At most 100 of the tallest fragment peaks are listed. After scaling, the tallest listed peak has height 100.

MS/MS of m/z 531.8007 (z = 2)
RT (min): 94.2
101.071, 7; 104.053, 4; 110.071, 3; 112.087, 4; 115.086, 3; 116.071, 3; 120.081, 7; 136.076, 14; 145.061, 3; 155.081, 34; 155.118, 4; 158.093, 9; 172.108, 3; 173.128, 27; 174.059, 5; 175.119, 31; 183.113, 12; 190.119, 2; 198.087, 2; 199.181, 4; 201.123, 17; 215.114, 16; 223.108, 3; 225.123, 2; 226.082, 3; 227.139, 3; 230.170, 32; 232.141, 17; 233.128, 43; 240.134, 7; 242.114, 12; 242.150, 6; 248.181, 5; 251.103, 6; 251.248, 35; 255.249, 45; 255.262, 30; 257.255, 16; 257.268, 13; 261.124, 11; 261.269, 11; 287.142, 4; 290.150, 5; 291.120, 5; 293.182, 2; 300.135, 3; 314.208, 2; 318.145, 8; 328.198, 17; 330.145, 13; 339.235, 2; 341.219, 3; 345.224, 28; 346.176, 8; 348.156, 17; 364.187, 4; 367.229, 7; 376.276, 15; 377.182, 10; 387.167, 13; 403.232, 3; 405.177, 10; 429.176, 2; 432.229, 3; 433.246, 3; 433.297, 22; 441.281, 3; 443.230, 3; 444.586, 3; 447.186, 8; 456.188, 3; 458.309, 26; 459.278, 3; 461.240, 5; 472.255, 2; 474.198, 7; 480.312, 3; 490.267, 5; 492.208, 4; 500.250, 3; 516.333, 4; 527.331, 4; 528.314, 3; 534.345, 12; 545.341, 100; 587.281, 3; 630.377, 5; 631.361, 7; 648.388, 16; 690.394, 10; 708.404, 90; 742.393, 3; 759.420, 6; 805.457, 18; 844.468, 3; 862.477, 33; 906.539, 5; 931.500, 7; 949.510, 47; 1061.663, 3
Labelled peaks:
ion	m/z
y1 +R	175.119
y2 +G	232.141
y3 +I	345.224
y4 +I	458.309
y5 +S	545.341
y6 +Y	708.404
y7 +P	805.457
y7++	403.232
y8 +G	862.477
y9 +S	949.510
b2 +LS	201.123
y1-NH3	158.093
y2-NH3	215.114
y3-NH3	328.198
y4-NH3	441.281
y5-H2O	527.331
y5-NH3	528.314
y6-H2O	690.394
y8-H2O	844.468
y9-H2O	931.500
b2-H2O	183.113
b3-H2O	240.134
b5-H2O	500.250
b6-H2O	587.281
a2	173.128
int(SG)	145.061
int(GP)	155.081
int(YS-CO)	223.108
int(PY-CO)	233.128
int(SGP)	242.114
int(YS)	251.103
int(PY)	261.124
int(SII)	314.208
int(GPY)	318.145
int(PYS-H2O)	330.145
int(YSI-H2O)	346.176
int(PYS)	348.156
int(YSI)	364.187
int(SGPY)	405.177
int(PYSI)	461.240
imm R-NH3	112.087
imm Y	136.076
Interpretation: LSGPYSIIGR (prob. 0.99)
Formula: C48H79N13O14; Theoretical neutral mass: 1061.5869 Da; Mass error: -0.1 ppm; From protein: Superoxide dismutase [Cu-Zn] (A0A3Q2EED7); Residues: 107-116; Protein's organism: Cyprinodon variegatus; Measured neutral mass: 1061.587 Da

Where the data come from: The sample was prepared from Cyprinodon variegatus. Recorded for this sample: run type: fraction series; material: liver; sex: male; TMT mix: 5 ethinyl estradiol 100 ng/L pools and 5 solvent control (DMSO) pools; time: 7 days exposure. Peptides were generated by digestion with trypsin. MS used: LTQ Orbitrap Elite.